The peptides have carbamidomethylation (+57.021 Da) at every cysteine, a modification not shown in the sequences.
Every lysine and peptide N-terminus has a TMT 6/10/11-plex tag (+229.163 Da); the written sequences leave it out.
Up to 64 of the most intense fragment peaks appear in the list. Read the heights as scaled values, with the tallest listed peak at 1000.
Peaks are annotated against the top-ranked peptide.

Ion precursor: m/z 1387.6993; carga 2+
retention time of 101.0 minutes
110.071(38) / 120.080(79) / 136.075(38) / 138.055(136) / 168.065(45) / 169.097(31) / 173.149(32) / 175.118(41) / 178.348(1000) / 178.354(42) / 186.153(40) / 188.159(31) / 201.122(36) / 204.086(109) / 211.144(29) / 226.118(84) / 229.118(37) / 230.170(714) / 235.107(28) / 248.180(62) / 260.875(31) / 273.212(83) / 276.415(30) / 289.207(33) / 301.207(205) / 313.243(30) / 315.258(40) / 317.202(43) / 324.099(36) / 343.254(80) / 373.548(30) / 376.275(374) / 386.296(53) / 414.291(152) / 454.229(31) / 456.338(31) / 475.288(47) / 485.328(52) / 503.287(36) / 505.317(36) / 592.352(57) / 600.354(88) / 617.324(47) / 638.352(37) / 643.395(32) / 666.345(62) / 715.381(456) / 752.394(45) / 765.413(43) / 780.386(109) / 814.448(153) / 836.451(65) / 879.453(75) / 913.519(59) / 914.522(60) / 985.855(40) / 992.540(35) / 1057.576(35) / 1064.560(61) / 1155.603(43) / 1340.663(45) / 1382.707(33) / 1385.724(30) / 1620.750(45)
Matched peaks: [(376.28, "y1 +K"), (592.35, "y3 +TD"), (301.21, "b1 +A"), (414.29, "b2 +L"), (485.33, "b3 +A"), (600.35, "b4 +D"), (715.38, "b5 +D"), (814.45, "b6 +V"), (913.52, "b7 +V"), (1057.58, "b9 +GS"), (273.21, "a1"), (386.30, "a2"), (120.08, "imm(F)"), (230.17, "intact tag"), (914.52, "b7 isotope")]
First choice: ALADDVVGSVLDCFSFQETDK - 99%
Mods: only the fixed ones
Elemental formula: C116[13C]8H194N26[15N]2O41S
Error: -1.6 ppm
Share of listed intensity explained: 45%
Bond coverage: 10 of 20
Looks chimeric with: SWGGYVLYPQVMEFWQGQTNR (2+), giving y1 175.12, b4 617.32, b5 780.39, b6 879.45, b7 992.54, b8 1155.60, y13 1620.75

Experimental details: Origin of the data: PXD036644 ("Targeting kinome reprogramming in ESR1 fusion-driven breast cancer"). The study's record names Homo sapiens and Mus musculus. Sample details: material: patient-derived xenograft tumor; clinical group: ER-positive breast cancer; fraction: 05. The digestion used trypsin. Mass spectrometer: LTQ Orbitrap. Fragmentation method: HCD.